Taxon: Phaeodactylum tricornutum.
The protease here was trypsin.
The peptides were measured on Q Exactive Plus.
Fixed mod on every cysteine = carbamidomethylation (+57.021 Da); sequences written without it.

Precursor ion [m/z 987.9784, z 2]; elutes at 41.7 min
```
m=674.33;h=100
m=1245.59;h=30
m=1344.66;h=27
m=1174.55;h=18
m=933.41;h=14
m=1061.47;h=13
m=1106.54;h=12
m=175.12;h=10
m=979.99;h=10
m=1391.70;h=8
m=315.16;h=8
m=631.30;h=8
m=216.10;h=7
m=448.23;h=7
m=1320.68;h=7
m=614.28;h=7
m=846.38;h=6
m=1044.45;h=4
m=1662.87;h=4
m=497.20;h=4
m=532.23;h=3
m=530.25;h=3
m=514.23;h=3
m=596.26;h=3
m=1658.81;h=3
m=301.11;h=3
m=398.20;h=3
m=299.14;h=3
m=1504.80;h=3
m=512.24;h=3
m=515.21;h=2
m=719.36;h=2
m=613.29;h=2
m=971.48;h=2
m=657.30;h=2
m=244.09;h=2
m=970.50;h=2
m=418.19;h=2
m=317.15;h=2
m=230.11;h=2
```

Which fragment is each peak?
y5 674.33
y11 1245.59
y12 1344.66
y10 1174.55
y8 933.41
y9 1061.47
y1 175.12
int(TNV) 315.16
b6 631.30
int(SQ) 216.10
y3 448.23
b6-NH3 614.28
y7 846.38
b5 532.23
b5-H2O 514.23
y15 1658.81
b3-H2O 299.14
b5-NH3 515.21
b6-H2O 613.29
y5-NH3 657.30
b4 418.19
b3 317.15
int(QT) 230.11

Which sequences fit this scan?
* TSQTNVVALQSGDPECLR: 99%

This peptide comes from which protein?
arginine--tRNA ligase (PHATRDRAFT_bd552, B7S469), residues 197 to 214.

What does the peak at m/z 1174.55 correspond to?
The identity of the m/z 1174.55 peak is y10: the last 10 residues (LQSGDPECLR), charge 1+.